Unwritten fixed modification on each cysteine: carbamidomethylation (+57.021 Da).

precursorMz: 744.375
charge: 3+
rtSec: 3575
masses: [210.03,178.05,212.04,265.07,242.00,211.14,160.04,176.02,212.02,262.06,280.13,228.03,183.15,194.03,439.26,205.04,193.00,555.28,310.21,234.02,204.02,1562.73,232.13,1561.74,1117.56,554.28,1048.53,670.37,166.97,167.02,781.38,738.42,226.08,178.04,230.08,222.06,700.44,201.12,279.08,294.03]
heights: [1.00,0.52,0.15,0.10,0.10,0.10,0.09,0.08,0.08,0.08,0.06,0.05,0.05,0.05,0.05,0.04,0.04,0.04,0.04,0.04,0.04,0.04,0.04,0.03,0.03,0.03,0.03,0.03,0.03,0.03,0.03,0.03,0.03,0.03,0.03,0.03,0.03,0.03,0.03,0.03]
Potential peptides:
1. FKPLAGTDEASLDSEPLVENV: low
Measured neutral mass: 2230.103 Da
Peak labels:
y2: 232.13
y6: 670.37
b11: 1117.56
b15: 1561.74
b15^2: 781.38
b20-H2O^2: 1048.53
b15 13C: 1562.73

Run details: In terms of species, the sample is from Arabidopsis thaliana. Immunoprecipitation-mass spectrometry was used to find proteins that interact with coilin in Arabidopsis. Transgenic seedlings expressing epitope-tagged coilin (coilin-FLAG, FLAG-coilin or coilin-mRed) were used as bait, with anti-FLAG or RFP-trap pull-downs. The sample: strain: Col-0; material: seedlings; time: 2 weeks old. Digestion enzyme: trypsin. Recorded with HCD fragmentation (instrument: Q Exactive).